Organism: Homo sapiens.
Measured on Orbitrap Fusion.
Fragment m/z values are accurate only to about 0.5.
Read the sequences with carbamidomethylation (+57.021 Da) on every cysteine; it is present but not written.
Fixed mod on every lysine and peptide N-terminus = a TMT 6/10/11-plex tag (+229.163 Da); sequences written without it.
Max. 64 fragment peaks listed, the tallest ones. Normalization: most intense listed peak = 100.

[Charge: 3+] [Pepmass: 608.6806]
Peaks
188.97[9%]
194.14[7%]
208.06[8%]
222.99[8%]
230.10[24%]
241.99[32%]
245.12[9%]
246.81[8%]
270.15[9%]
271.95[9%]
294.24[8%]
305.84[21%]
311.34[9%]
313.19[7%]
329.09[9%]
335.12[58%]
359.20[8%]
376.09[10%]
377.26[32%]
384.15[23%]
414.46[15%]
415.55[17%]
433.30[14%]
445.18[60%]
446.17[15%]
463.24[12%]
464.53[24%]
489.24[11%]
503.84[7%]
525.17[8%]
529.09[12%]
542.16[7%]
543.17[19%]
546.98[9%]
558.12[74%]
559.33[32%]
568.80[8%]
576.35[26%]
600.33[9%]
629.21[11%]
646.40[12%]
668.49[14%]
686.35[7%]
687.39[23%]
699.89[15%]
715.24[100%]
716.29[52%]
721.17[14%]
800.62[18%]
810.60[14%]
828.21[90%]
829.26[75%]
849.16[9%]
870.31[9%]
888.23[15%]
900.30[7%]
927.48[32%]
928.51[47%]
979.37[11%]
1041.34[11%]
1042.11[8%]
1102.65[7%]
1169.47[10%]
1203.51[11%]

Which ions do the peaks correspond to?
376.09 is y1+ +K, 543.17 is y2+ +S(+79.97), 529.09 is b3+ +EIG, 600.33 is b4+ +A, 715.24 is b5+ +D, 828.21 is b6+ +L, 927.48 is b7+ +V, 464.53 is b7++, 445.18 is y2-H3PO4+, 525.17 is y2-H2O+, 222.99 is y2-H3PO4++, 558.12 is y3-H3PO4+, 686.35 is y4-H3PO4+, 359.20 is b1+ or y1-NH3+, 446.17 is y2-H3PO4+ isotope, 716.29 is b5+ isotope

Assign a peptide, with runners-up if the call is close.
EIGADLVLQIS(+79.97)K
Conf.: very strong, 99%

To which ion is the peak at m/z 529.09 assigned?
Identity of m/z 529.09: b3+ - the first 3 residues (EIG), charge 1+.

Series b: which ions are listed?
b3, b4, b5, b6 and b7.

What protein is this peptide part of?
Sorbitol dehydrogenase (SORD, Q00796), residues 215 to 226.

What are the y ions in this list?
y1 and y2.